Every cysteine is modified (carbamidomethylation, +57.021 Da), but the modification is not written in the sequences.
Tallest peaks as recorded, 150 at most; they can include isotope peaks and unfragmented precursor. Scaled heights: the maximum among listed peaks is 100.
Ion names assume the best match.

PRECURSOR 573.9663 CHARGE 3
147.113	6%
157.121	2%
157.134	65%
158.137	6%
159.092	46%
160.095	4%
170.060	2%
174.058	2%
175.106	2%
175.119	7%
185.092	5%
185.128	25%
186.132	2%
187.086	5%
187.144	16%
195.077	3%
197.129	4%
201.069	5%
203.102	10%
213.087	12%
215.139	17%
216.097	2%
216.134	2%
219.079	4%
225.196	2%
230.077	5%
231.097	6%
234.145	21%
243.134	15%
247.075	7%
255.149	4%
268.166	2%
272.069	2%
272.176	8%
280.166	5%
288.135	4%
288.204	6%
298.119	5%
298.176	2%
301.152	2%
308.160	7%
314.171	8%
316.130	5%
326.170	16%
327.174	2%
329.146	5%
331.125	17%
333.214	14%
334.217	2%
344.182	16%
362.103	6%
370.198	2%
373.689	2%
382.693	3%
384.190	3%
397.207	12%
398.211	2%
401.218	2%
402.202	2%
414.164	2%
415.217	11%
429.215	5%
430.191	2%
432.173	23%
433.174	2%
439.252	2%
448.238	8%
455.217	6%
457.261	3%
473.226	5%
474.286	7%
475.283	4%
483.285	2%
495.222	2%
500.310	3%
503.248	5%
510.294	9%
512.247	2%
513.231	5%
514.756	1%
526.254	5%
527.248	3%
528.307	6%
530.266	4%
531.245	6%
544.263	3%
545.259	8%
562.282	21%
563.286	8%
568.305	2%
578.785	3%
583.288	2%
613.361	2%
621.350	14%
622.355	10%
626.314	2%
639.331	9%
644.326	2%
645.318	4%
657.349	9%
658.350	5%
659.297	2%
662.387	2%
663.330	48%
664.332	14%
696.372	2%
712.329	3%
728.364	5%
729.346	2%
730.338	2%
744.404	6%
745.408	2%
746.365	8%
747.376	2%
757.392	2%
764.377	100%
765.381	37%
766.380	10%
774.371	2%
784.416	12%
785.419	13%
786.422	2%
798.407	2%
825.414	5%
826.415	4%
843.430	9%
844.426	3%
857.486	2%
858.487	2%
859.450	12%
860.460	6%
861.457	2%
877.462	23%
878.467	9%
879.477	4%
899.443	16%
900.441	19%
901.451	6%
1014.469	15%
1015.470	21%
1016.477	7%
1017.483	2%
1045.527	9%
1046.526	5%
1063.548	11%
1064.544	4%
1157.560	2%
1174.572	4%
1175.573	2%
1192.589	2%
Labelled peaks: y1 (147.113), a2 (157.134), a2+i (158.137), imm(W) (159.092), imm(W)+i (160.095), int(TT-CO) (175.106), int(TT-H2O) (185.092), b2 (185.128), b2+i (186.132), int(TL-CO) (187.144), int(TL-H2O) (197.129), int(TT) (203.102), int(ET-H2O) (213.087), int(TL) (215.139), int(TN) (216.097), y2-H2O (216.134), int(ND) (230.077), int(ET) (231.097), y2 (234.145), int(LE) (243.134), int(EW-CO) (288.135), int(EW-H2O) (298.119), b3 (314.171), int(EW) (316.130), int(LET-H2O) (326.170), int(LET-H2O)+i (327.174), int(NDV) (329.146), int(TND) (331.125), y3 (333.214), y3+i (334.217), int(LET) (344.182), y7-H2O(2+) (373.689), y7(2+) (382.693), b4-H2O (397.207), b4-H2O+i (398.211), int(WLT) (401.218), b4 (415.217), int(LEW) (429.215), int(TNDV) (430.191), int(TTND) (432.173), int(TTND)+i (433.174), y4 (448.238), int(ETLE) (473.226), a5 (500.310), b5-H2O (510.294), b5 (528.307), y5-NH3 (545.259), y5 (562.282), y5+i (563.286), b6-H2O (639.331), y11-H2O(2+) (644.326), y6-H2O (645.318), b6 (657.349), b6+i (658.350), y6 (663.330), y6+i (664.332), y7-H2O (746.365), y7 (764.377), y7+i (765.381), y7+2i (766.380), b7-H2O (825.414), b7-H2O+i (826.415), b7 (843.430), y8-H2O (859.450), y8-H2O+i (860.460), y8-H2O+2i (861.457), y8 (877.462), y8+i (878.467), y8+2i (879.477), y9-H2O (1045.527), y9-H2O+i (1046.526), y9 (1063.548), y9+i (1064.544), y10-H2O (1174.572), y10-H2O+i (1175.573), y10 (1192.589)
ID: ALETLEWLTTNDVSK
Posterior probability: 0.99
Alternatives: n/a
Elemental formula: C76H122N18O27; Intensity explained: 72%; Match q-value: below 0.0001; Protein: Aminomethyltransferase (gcvT, Q6MQ03); Protein positions: 61-75; Measured neutral mass: 1718.877 Da

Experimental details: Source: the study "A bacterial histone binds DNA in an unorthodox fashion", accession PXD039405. Recorded for this sample: organism: Bdellovibrio bacteriovorus; material: cells; extract: whole cell extract; method: Q Exactive, HCD, 120 min gradient. Proteins were cut into peptides with trypsin. How were the ions fragmented? By HCD.